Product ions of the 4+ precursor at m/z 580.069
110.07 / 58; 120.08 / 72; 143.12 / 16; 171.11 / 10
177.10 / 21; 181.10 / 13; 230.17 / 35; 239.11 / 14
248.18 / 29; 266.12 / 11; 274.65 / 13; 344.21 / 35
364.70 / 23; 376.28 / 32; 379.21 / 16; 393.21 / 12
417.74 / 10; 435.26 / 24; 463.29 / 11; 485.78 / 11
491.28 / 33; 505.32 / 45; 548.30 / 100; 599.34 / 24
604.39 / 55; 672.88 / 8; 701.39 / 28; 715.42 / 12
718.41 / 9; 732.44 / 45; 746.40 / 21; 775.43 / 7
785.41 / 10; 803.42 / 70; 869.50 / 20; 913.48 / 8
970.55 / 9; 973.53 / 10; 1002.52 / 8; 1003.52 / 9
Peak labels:
- y1, 376.28
- y2, 505.32
- y3, 604.39
- y4, 732.44
- y5, 869.50
- y5²⁺, 435.26
- y6, 970.55
- y6²⁺, 485.78
- y9²⁺, 599.34
- y10²⁺, 672.88
- y11²⁺, 701.39
- b1, 344.21
- b2, 491.28
- b3, 548.30
- b5, 746.40
- b6, 803.42
- b8, 973.53
- y4-NH3, 715.42
- b6-H2O, 785.41
- a2, 463.29
- a5, 718.41
- a6, 775.43
- int. GI-CO, 143.12
- int. GI, 171.11
- int. TH, 239.11
- int. HQ, 266.12
- imm H, 110.07
- imm F, 120.08
- intact tag, 230.17
Top hit: (tmt)-NFGPTGIGFGGLTHQVEK(tmt)
Est. probability: 0.99
Elemental formula: C100[13C]8H167N25[15N]2O29; Monoisotopic mass: 2316.2632 Da; Share of listed intensity explained: 84%; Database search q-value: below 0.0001; Observed mass: 2316.247 Da

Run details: Taxonomy: Equus caballus. Snap-frozen gluteal muscle in RIPA buffer; FASP trypsin digest; C18 desalting; TMT10 labelling, pooled; OFFGEL fractionation into 12 fractions; EASY-nLC 1200 C18 nano-LC; Q Exactive HF-X, top 20 HCD. The sample: strain: Warmblood; material: gluteus medius muscle; mixed groups: myofibrillar myopathy and control horses in one TMT10 set; extract: RIPA buffer protein extract, tryptic peptides. Cleaved with trypsin.